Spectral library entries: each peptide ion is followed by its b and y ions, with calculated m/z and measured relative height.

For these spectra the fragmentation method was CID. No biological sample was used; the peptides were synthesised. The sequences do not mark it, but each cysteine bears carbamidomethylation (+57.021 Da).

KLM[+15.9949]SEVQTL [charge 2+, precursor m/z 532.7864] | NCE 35
    467.239  100 <b8^2>
    832.423  71 <b7>
    233.150  35 <y2>
    704.365  32 <b6>
    605.296  17 <b5>
    933.471  17 <b8>
    361.208  14 <y3>
    389.222  13 <b3>
    676.351  10 <y6>
    460.277  9 <y4>
    416.715  4 <b7^2>
    476.254  4 <b4>
    823.387  1 <y7>

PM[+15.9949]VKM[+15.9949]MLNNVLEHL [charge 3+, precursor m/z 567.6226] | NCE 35
    546.256  100 <b9^2>
    511.287  63 <y4>
    724.399  41 <y6>
    785.383  39 <b13^2>
    716.853  37 <b12^2>
    541.787  34 <y9^2>
    610.356  29 <y5>
    728.886  25 <y12^2>
    802.404  22 <y13^2>
    489.234  20 <b8^2>
    269.161  15 <y2>
    595.790  15 <b10^2>
    432.213  14 <b7^2>
    245.095  10 <b2>
    398.203  10 <y3>
    419.725  10 <y7^2>
    679.352  10 <y11^2>
    838.442  10 <y7>
    344.164  8 <b3>
    652.332  8 <b11^2>
    476.267  7 <y8^2>
    615.305  5 <y10^2>
    750.335  5 <b6>
    362.703  3 <y6^2>
    375.671  3 <b6^2>
    619.294  3 <b5>
    863.419  3 <b7>
    199.605  2 <y3^2>
    951.526  2 <y8>
    977.462  2 <b8>

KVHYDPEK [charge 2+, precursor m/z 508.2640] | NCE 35
    643.320  100 <b5>
    373.208  90 <y3>
    788.357  19 <y6>
    394.682  16 <y6^2>
    887.426  15 <y7>
    444.217  14 <y7^2>
    651.298  9 <y5>
    869.415  9 <b7>
    488.235  8 <y4>
    365.230  5 <b3>
    228.171  3 <b2>
    528.293  3 <b4>
    147.113  2 <y1>
    276.155  2 <y2>
    435.211  2 <b7^2>
    322.164  1 <b5^2>

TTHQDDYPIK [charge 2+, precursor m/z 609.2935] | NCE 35
    508.246  100 <y8^2>
    520.313  39 <y4>
    698.274  29 <b6>
    878.425  17 <y7>
    861.337  12 <b7>
    750.367  10 <y6>
    357.250  8 <y3>
    635.340  7 <y5>
    1015.484  7 <y8>
    583.247  6 <b5>
    1071.474  6 <b9>
    340.162  5 <b3>
    558.770  5 <y9^2>
    468.220  4 <b4>
    260.197  2 <y2>
    479.699  2 <b8^2>

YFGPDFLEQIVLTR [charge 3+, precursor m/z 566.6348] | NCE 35
    488.319  100 <y4>
    694.383  68 <y12^2>
    1097.494  65 <b9>
    389.251  59 <y3>
    727.309  44 <b6>
    601.403  32 <y5>
    840.393  32 <b7>
    311.139  21 <b2>
    729.462  21 <y6>
    969.435  21 <b8>
    1210.578  21 <b10>
    175.119  12 <y1>
    486.298  12 <y8^2>
    767.917  12 <y13^2>
    365.235  9 <y6^2>
    580.240  9 <b5>
    301.205  6 <y5^2>
    368.160  6 <b3>
    429.756  6 <y7^2>
    665.872  6 <y11^2>
    858.504  6 <y7>
    244.663  3 <y4^2>
    276.167  3 <y2>

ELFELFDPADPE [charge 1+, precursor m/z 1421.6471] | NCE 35
    1177.541  100 <b10>
    894.424  49 <b7>
    1062.514  18 <b9>
    779.397  16 <b6>
    528.230  13 <y5>
    632.329  9 <b5>
    643.257  8 <y6>
    1274.594  4 <b11>
    1179.520  3 <y10>
    519.245  2 <b4>
    790.325  2 <y7>
    903.409  2 <y8>
    1032.452  2 <y9>

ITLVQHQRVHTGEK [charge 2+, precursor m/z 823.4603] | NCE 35
    750.408  100 <b13^2>
    1075.637  40 <b9>
    1212.696  35 <b10>
    1091.570  32 <y9>
    434.225  27 <y4>
    571.283  21 <y5>
    954.512  20 <y8>
    976.569  19 <b8>
    1219.629  19 <y10>
    606.852  15 <b10^2>
    766.918  15 <y13^2>
    692.409  14 <b6>
    716.394  13 <y12^2>
    685.886  12 <b12^2>
    659.852  10 <y11^2>
    670.352  10 <y6>
    333.177  9 <y3>
    657.375  6 <b11^2>
    1318.698  6 <y11>
    1313.744  5 <b11>
    328.223  3 <b3>
    427.292  3 <b4>
    538.322  3 <b9^2>
    546.289  3 <y9^2>
    555.350  3 <b5>
    276.155  2 <y2>
    610.318  2 <y10^2>
    1431.781  2 <y12>
    477.759  1 <y8^2>
    826.453  1 <y7>
    1370.765  1 <b12>

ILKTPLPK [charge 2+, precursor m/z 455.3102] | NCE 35
    683.445  100 <y6>
    398.768  37 <y7^2>
    555.350  36 <y5>
    342.226  35 <y6^2>
    666.455  29 <b6>
    227.175  22 <b2>
    244.166  22 <y2>
    333.731  19 <b6^2>
    796.529  13 <y7>
    147.113  6 <y1>
    763.508  5 <b7>
    227.655  3 <y4^2>
    355.270  3 <b3>
    553.371  3 <b5>
    382.257  2 <b7^2>
    357.250  1 <y3>

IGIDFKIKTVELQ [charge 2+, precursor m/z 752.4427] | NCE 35
    679.408  100 <b12^2>
    717.414  42 <y6>
    1244.725  38 <b11>
    830.498  36 <y7>
    695.901  33 <y12^2>
    787.471  32 <b7>
    1115.682  29 <b10>
    1105.662  27 <y9>
    1357.809  27 <b12>
    958.593  21 <y8>
    674.387  19 <b6>
    622.866  18 <b11^2>
    667.390  17 <y11^2>
    915.566  16 <b8>
    399.224  14 <b4>
    546.292  12 <b5>
    610.848  11 <y10^2>
    260.160  10 <y2>
    589.319  10 <y5>
    1220.688  8 <y10>
    553.334  7 <y9^2>
    1016.614  7 <b9>
    359.211  5 <y6^2>
    558.345  5 <b10^2>
    389.203  3 <y3>
    488.271  3 <y4>
    284.197  2 <b3>
    458.287  2 <b8^2>
    479.800  2 <y8^2>
    1390.794  2 <y12>
    508.811  1 <b9^2>

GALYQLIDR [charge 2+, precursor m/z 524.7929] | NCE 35
    516.314  100 <y4>
    460.764  77 <y7^2>
    807.436  75 <y6>
    644.373  71 <y5>
    290.146  49 <y2>
    403.230  49 <y3>
    759.440  37 <b7>
    646.356  35 <b6>
    405.213  31 <b4>
    242.150  27 <b3>
    404.222  18 <y6^2>
    874.467  12 <b8>
    175.119  8 <y1>
    920.520  8 <y7>
    533.272  7 <b5>
    496.282  2 <y8^2>

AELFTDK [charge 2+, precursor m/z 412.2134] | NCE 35
    623.340  100 <y5>
    201.087  40 <b2>
    510.256  27 <y4>
    314.171  10 <b3>
    363.187  7 <y3>
    312.174  3 <y5^2>
    752.383  3 <y6>
    461.239  2 <b4>
    262.140  1 <y2>
    677.314  1 <b6>